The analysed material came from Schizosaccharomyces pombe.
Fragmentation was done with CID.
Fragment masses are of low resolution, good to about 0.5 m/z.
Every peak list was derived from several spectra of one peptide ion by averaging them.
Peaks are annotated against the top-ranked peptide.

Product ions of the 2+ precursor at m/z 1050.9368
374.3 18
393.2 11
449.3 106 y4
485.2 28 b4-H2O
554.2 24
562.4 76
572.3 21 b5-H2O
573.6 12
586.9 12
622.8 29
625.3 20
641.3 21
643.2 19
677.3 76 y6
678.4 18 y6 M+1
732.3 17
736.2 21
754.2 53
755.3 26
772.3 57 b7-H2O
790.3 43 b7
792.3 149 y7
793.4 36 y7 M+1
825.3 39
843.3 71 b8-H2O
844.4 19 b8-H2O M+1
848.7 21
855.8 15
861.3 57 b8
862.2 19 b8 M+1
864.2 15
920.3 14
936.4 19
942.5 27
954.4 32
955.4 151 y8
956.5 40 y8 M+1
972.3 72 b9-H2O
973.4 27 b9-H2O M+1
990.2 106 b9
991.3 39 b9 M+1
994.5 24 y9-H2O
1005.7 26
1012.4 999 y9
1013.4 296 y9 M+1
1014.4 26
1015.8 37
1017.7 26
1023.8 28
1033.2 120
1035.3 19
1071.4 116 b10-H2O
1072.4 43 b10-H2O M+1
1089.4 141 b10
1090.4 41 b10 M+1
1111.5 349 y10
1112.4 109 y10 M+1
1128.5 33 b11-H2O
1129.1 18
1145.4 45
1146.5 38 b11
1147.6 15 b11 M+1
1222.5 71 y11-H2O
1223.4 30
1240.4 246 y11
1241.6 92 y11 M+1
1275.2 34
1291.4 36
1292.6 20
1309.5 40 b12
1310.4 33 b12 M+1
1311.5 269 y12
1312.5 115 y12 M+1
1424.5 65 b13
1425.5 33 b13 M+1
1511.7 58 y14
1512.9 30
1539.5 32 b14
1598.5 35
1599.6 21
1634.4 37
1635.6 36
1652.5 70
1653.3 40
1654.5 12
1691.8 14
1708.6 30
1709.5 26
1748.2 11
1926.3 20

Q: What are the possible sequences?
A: EDEESSLAEVGYDDIGGC[Carbamidomethyl]R (confidence 0.99)

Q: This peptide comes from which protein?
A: Cell division cycle protein 48 (cdc48, Q9P3A7), residues 212 to 230.

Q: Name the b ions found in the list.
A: b7, b8, b9, b10, b11, b12, b13 and b14.

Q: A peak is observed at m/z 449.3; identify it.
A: The ion y4 accounts for m/z 449.3: the last 4 residues (GGCR), charge 1+.

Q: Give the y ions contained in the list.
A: y4, y6, y7, y8, y9, y10, y11, y12 and y14.